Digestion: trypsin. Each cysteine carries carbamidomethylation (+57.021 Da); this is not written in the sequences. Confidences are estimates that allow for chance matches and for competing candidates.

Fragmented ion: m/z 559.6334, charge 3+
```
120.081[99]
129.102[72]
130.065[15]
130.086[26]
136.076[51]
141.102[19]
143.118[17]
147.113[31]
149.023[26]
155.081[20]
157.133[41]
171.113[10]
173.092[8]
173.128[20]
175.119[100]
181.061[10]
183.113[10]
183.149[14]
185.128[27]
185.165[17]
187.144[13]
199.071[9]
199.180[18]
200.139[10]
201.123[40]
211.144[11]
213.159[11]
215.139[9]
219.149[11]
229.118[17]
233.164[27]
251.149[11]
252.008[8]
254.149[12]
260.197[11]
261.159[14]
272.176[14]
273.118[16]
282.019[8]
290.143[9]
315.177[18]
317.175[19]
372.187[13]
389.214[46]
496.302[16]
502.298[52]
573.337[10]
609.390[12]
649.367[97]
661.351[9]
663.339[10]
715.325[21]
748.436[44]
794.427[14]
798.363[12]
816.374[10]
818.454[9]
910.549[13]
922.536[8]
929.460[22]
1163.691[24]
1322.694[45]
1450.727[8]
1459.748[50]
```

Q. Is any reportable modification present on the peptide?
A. No modification to report.

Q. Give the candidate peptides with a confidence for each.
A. {"KIEDNDTLVFIVDR": "secure"}

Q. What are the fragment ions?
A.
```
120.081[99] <imm F>
129.102[72] <unassigned>
130.065[15] <unassigned>
130.086[26] <unassigned>
136.076[51] <unassigned>
141.102[19] <unassigned>
143.118[17] <unassigned>
147.113[31] <unassigned>
149.023[26] <unassigned>
155.081[20] <unassigned>
157.133[41] <unassigned>
171.113[10] <unassigned>
173.092[8] <unassigned>
173.128[20] <unassigned>
175.119[100] <y1>
181.061[10] <unassigned>
183.113[10] <unassigned>
183.149[14] <unassigned>
185.128[27] <unassigned>
185.165[17] <unassigned>
187.144[13] <unassigned>
199.071[9] <unassigned>
199.180[18] <unassigned>
200.139[10] <unassigned>
201.123[40] <unassigned>
211.144[11] <unassigned>
213.159[11] <unassigned>
215.139[9] <unassigned>
219.149[11] <unassigned>
229.118[17] <unassigned>
233.164[27] <unassigned>
251.149[11] <unassigned>
252.008[8] <unassigned>
254.149[12] <unassigned>
260.197[11] <unassigned>
261.159[14] <unassigned>
272.176[14] <unassigned>
273.118[16] <y2-17>
282.019[8] <unassigned>
290.143[9] <y2>
315.177[18] <unassigned>
317.175[19] <unassigned>
372.187[13] <y3-17>
389.214[46] <y3>
496.302[16] <unassigned>
502.298[52] <y4>
573.337[10] <unassigned>
609.390[12] <unassigned>
649.367[97] <y5>
661.351[9] <unassigned>
663.339[10] <unassigned>
715.325[21] <b6>
748.436[44] <y6>
794.427[14] <unassigned>
798.363[12] <b7-18>
816.374[10] <b7>
818.454[9] <unassigned>
910.549[13] <unassigned>
922.536[8] <unassigned>
929.460[22] <b8>
1163.691[24] <unassigned>
1322.694[45] <unassigned>
1450.727[8] <unassigned>
1459.748[50] <unassigned>
```

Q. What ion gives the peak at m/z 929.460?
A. m/z 929.460, ion b8, the first 8 residues (KIEDNDTL), charge 1+.

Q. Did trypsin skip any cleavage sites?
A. Missed after K1; count 1.